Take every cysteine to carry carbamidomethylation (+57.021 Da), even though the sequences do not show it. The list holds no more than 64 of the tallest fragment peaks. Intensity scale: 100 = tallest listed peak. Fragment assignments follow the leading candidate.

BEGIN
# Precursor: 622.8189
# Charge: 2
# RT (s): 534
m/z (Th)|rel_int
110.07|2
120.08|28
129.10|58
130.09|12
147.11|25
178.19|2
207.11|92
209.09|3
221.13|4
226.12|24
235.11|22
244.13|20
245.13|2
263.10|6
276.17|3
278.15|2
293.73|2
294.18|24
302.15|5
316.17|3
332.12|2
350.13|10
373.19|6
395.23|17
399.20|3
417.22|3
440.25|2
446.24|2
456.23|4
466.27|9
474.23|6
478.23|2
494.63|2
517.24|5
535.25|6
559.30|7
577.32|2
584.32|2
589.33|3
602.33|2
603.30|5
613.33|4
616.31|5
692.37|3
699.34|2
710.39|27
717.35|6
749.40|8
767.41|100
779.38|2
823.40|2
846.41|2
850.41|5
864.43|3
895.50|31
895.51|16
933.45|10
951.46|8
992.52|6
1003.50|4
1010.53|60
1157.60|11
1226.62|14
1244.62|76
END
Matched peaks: 767.41: y7, 207.11: a2, 1244.62: precursor, 1010.53: y9, 129.10: y1-H2O, 895.50: y8, 120.08: imm. F, 710.39: y6, 147.11: y1, 294.18: y2, 235.11: b2, 244.13: int DK, 395.23: y3, 130.09: y1-NH3, 1157.60: y10, 350.13: b3, 933.45: b9-H2O, 466.27: y4, 951.46: b9, 749.40: y7-H2O, 263.10: int FD, 373.19: int GPFA, 992.52: y9-H2O, 535.25: b5, 850.41: b8, 302.15: int GPF, 517.24: b5-H2O, 613.33: y5, 276.17: y2-H2O, 316.17: int PFA, 417.22: int PFAT, 245.13: int PF, 478.23: b4, 779.38: b7, 332.12: b3-H2O
Sequence: SFDKGPFATFK
Confidence: 0.99
Other contenders: n/a
Mods: none
Mass error: -0.4 ppm
Neutral mass: 1243.623 Da

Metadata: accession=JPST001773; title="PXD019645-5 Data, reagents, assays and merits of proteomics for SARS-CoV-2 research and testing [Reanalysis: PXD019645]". Proteolysis: trypsin. The mass spectrometer used for acquisition was Orbitrap Fusion Lumos.